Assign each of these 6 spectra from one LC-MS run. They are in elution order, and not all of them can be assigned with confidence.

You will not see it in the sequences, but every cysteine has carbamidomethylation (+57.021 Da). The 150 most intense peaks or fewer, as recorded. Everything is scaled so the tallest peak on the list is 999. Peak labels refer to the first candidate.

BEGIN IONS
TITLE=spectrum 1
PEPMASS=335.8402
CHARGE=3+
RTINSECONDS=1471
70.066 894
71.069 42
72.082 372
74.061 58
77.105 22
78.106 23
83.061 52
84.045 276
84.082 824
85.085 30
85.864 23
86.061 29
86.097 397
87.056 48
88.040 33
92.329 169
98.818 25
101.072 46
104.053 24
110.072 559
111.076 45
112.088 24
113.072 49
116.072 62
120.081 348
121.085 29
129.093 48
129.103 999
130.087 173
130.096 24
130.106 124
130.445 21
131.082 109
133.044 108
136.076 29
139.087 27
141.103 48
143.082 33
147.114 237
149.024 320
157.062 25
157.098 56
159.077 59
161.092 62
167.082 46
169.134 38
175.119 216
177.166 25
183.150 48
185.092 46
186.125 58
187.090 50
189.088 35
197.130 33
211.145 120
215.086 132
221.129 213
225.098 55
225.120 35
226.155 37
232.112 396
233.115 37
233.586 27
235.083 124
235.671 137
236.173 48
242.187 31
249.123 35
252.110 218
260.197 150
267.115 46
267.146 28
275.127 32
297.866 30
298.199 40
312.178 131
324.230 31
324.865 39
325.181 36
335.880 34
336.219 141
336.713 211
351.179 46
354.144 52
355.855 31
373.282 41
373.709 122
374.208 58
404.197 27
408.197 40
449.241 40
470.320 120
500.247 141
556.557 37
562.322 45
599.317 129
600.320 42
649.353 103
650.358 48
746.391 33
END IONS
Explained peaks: y1 = 175.119, y2 = 312.178, y3 = 449.241, y3²⁺ = 225.120, y4 = 562.322, y5 = 649.353, y5²⁺ = 325.181, y6²⁺ = 373.709, a1 = 133.044, a2 = 232.112, P immonium = 70.066, V immonium = 72.082, L/I immonium = 86.097, H immonium = 110.072, R-NH3 immonium = 112.088, P immonium isotope = 71.069, H immonium isotope = 111.076, a2 isotope = 233.115, y6²⁺ isotope = 374.208, y5 isotope = 650.358
Best match: CVPSLHHR (prob. 80%)

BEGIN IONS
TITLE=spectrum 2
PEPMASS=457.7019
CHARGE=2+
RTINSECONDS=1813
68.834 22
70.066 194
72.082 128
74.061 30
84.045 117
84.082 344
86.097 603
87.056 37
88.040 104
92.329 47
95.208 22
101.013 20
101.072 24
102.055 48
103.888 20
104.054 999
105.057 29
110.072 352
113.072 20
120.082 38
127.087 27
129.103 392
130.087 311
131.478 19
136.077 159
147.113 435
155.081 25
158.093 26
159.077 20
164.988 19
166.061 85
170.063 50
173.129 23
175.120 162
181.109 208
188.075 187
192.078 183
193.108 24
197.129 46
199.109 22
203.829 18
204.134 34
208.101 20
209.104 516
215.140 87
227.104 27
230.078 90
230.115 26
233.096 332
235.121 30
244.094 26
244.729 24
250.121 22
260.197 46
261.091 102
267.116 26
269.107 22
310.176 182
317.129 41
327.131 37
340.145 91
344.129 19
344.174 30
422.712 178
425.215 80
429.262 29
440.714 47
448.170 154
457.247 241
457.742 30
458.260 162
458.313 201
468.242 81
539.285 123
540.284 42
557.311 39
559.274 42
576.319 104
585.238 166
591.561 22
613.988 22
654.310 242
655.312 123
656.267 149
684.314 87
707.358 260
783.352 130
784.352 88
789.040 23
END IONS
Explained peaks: y1 = 147.113, y2 = 310.176, y4 = 468.242, y5 = 539.285, y6 = 654.310, y7 = 783.352, b2 = 261.091, y1-H2O = 129.103, y1-NH3 = 130.087, a2 = 233.096, internal AGT = 230.115, internal DAG = 244.094, T immonium = 74.061, E-H2O immonium = 84.045, K-NH3 immonium = 84.082, D immonium = 88.040, E immonium = 102.055, M immonium = 104.054, Y immonium = 136.077, M immonium isotope = 105.057, y5 isotope = 540.284, y6 isotope = 655.312, y7 isotope = 784.352
Best match: MEDAGTYK (prob. 99%)

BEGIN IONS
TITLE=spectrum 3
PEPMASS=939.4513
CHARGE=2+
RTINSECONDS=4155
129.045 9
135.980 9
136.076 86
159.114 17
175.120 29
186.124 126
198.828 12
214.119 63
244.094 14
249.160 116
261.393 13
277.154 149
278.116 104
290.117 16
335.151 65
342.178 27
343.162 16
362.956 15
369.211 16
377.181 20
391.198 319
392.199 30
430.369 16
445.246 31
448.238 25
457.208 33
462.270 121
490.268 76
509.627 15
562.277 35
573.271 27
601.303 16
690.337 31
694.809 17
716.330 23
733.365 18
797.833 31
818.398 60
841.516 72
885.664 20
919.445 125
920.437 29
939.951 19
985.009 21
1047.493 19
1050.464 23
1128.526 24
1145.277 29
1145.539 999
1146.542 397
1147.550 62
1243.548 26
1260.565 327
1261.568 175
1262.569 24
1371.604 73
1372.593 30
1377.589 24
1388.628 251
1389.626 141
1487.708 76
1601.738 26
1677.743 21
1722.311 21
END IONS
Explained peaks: y1 = 175.120, y2 = 335.151, y3 = 448.238, y4 = 562.277, y5 = 690.337, y6 = 818.398, y7 = 919.445, y9 = 1145.539, y9²⁺ = 573.271, y10 = 1260.565, y11 = 1388.628, y11²⁺ = 694.809, y12 = 1487.708, y13 = 1601.738, b2 = 277.154, b3 = 391.198, b4 = 490.268, b6 = 733.365, y9-NH3 = 1128.526, y10-NH3 = 1243.548, y11-NH3 = 1371.604, b5-NH3 = 601.303, b6-NH3 = 716.330, a2 = 249.160, a4 = 462.270, internal NV-CO = 186.124, internal NV = 214.119, internal QD = 244.094, internal YN = 278.116, internal NVQ = 342.178, internal VQD = 343.162, internal YNV = 377.181, internal NVQD = 457.208, Y immonium = 136.076, b3 isotope = 392.199, y9 isotope = 1146.542, y9 2nd isotope = 1147.550, y10 isotope = 1261.568, y10 2nd isotope = 1262.569, y11 isotope = 1389.626
Best match: LYNVQDPETQQNLCR (prob. 99%)

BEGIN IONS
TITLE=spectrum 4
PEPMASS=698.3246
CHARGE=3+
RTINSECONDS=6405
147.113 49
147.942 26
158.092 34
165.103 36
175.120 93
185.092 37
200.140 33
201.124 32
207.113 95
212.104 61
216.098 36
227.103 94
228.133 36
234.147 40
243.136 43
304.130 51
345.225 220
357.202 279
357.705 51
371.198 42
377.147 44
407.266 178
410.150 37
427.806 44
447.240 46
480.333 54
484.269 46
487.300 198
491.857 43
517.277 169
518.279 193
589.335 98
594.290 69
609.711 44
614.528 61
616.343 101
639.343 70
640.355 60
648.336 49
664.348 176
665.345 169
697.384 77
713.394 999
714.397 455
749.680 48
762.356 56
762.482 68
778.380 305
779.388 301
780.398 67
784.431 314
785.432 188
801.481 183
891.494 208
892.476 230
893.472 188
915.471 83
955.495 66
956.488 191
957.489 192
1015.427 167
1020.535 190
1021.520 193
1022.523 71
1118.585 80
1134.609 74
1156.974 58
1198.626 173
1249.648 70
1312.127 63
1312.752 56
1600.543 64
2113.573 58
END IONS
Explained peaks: y1 = 175.120, y4 = 487.300, y5 = 616.343, y6 = 713.394, y6²⁺ = 357.202, y7 = 784.431, y8 = 915.471, b9 = 1015.427, y1-NH3 = 158.092, y3-NH3 = 371.198, b3-H2O = 304.130, a2 = 207.113, y6²⁺ isotope = 357.705, y6 isotope = 714.397, y7 isotope = 785.432
Best match: AYSFCGTVEYMAPEVVNR (prob. 90%)

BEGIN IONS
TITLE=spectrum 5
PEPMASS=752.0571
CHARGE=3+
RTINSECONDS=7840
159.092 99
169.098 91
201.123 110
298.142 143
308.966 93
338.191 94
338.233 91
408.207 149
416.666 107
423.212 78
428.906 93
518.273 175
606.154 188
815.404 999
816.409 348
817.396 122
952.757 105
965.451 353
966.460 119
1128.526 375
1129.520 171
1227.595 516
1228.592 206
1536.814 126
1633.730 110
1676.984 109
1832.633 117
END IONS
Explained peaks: y4 = 518.273, y7 = 815.404, y7²⁺ = 408.207, b8 = 965.451, b9 = 1128.526, b10 = 1227.595, b13 = 1536.814, internal PA = 169.098, internal PAE = 298.142, W immonium = 159.092, y7 isotope = 816.409, b8 isotope = 966.460, b9 isotope = 1129.520, b10 isotope = 1228.592
Best match: EHLIDELDYVLVPAEAWNK (prob. 90%)

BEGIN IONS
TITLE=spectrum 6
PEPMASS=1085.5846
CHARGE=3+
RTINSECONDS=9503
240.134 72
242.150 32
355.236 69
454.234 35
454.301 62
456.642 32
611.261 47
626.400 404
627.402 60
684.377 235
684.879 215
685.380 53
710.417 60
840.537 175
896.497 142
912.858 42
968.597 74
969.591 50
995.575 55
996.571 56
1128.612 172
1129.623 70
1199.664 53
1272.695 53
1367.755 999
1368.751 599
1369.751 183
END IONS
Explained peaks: y6 = 626.400, y8 = 840.537, y10 = 968.597, y11 = 1128.612, y12 = 1199.664, y14 = 1367.755, y14²⁺ = 684.377, b3 = 242.150, b4 = 355.236, b5 = 454.301, b7 = 710.417, b8 = 896.497, b9 = 995.575, internal PAA = 240.134, y6 isotope = 627.402, y14²⁺ isotope = 684.879, y14²⁺ 2nd isotope = 685.380, b9 isotope = 996.571, y11 isotope = 1129.623, y14 isotope = 1368.751, y14 2nd isotope = 1369.751
Best match: AAVLVQQWVSYADTELIPAACGATLPALGLR (prob. 90%)

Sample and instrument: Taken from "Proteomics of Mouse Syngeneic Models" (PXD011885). organism=Mus musculus. Experimental condition: strain: EL4; tumor type: T cell lymphoma; extract: membrane-enriched fraction. Digestion was done with trypsin. MS2 spectra: HCD, acquired on Q Exactive.